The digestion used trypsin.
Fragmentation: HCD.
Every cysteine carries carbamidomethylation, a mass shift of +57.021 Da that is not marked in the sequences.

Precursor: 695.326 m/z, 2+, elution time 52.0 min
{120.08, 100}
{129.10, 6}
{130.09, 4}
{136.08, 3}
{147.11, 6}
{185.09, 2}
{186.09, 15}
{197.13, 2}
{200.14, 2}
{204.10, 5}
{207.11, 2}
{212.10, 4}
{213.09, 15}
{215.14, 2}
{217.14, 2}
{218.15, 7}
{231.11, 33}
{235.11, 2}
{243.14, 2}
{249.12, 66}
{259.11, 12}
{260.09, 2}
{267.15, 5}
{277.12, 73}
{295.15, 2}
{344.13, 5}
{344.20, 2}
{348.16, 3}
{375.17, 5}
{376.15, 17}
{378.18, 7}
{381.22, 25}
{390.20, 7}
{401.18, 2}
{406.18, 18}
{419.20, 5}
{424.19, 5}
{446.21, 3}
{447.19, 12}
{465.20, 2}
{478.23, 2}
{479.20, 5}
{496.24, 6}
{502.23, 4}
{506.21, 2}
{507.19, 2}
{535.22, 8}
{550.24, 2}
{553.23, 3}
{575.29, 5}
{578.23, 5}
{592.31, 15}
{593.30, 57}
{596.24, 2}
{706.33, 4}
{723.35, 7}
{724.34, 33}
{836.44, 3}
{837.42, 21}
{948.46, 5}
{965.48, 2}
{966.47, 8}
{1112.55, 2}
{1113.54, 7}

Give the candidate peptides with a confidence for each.
EFFEIMPN(deam)YAK (high)

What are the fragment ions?
147.11: y(1) | 218.15: y(2) | 381.22: y(3) | 496.24: y(4) | 593.30: y(5) | 724.34: y(6) | 837.42: y(7) | 966.47: y(8) | 1113.54: y(9) | 277.12: b(2) | 424.19: b(3) | 553.23: b(4) | 129.10: y(1)-H2O | 130.09: y(1)-NH3 | 200.14: y(2)-H2O | 948.46: y(8)-H2O | 259.11: b(2)-H2O | 406.18: b(3)-H2O | 535.22: b(4)-H2O | 249.12: a(2) | 185.09: internal PN(deam)-CO | 207.11: internal YA-CO | 213.09: internal PN(deam) | 215.14: internal EI-CO | 235.11: internal YA | 243.14: internal EI | 267.15: internal FF-CO | 295.15: internal FF | 344.13: internal MPN(deam) | 376.15: internal PN(deam)Y | 390.20: internal FEI | 447.19: internal PN(deam)YA | 507.19: internal MPN(deam)Y | 120.08: F immonium | 136.08: Y immonium

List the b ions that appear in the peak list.
b2, b3 and b4.

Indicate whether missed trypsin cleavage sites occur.
None.

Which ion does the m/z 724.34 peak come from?
Assignment for m/z 724.34: y(6), i.e. the last 6 residues (MPNYAK), charge 1+.